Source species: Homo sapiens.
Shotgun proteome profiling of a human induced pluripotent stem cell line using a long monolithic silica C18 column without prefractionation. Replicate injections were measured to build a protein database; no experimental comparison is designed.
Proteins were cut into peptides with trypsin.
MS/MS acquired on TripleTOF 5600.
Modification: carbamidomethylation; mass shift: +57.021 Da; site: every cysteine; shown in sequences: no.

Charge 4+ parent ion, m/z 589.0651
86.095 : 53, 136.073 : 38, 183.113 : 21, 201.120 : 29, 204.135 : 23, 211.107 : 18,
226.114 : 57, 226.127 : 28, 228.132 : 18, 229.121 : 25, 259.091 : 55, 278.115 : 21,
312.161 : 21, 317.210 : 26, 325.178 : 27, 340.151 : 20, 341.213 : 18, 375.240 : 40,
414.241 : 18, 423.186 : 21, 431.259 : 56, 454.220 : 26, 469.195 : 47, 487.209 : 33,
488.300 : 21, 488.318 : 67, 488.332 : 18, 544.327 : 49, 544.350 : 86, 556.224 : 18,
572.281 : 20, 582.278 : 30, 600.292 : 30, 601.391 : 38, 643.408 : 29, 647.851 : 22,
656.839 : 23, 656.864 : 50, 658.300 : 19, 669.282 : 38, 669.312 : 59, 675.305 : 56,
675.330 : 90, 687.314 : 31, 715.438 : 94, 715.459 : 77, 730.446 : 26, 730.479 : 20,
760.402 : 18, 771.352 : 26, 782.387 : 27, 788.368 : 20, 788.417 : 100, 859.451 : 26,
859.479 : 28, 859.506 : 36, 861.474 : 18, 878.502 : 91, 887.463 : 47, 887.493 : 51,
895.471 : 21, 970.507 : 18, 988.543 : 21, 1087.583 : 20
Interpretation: EVEEISLLQPQVEESVLNLGK
Reliability: firm, 99%
Calculated mass: 2352.2424 Da
Error: -4.7 ppm
Bond coverage: 13 of 20
Observed mass: 2352.231 Da
Order not shown by the fragments: E1-V2, L7-Q9, P10-Q11, N18-L19, G20-K21
Annotation:
86.095 : 53 immonium L/I, 136.073 : 38 unknown, 183.113 : 21 unknown, 201.120 : 29 a2, 204.135 : 23 y2, 211.107 : 18 b2-H2O,
226.114 : 57 unknown, 226.127 : 28 unknown, 228.132 : 18 unknown, 229.121 : 25 b2, 259.091 : 55 unknown, 278.115 : 21 unknown,
312.161 : 21 unknown, 317.210 : 26 unknown, 325.178 : 27 unknown, 340.151 : 20 b3-H2O, 341.213 : 18 unknown, 375.240 : 40 unknown,
414.241 : 18 y4-NH3, 423.186 : 21 unknown, 431.259 : 56 y4, 454.220 : 26 unknown, 469.195 : 47 b4-H2O, 487.209 : 33 b4,
488.300 : 21 unknown, 488.318 : 67 unknown, 488.332 : 18 unknown, 544.327 : 49 unknown, 544.350 : 86 y5, 556.224 : 18 unknown,
572.281 : 20 unknown, 582.278 : 30 b5-H2O, 600.292 : 30 b5, 601.391 : 38 unknown, 643.408 : 29 y6, 647.851 : 22 y12-H2O++,
656.839 : 23 unknown, 656.864 : 50 y12++, 658.300 : 19 unknown, 669.282 : 38 unknown, 669.312 : 59 b6-H2O, 675.305 : 56 unknown,
675.330 : 90 unknown, 687.314 : 31 b6, 715.438 : 94 unknown, 715.459 : 77 unknown, 730.446 : 26 y7, 730.479 : 20 unknown,
760.402 : 18 unknown, 771.352 : 26 unknown, 782.387 : 27 b7-H2O, 788.368 : 20 unknown, 788.417 : 100 unknown, 859.451 : 26 unknown,
859.479 : 28 y8, 859.506 : 36 unknown, 861.474 : 18 unknown, 878.502 : 91 unknown, 887.463 : 47 unknown, 887.493 : 51 unknown,
895.471 : 21 b8-H2O, 970.507 : 18 y9-H2O, 988.543 : 21 y9, 1087.583 : 20 y10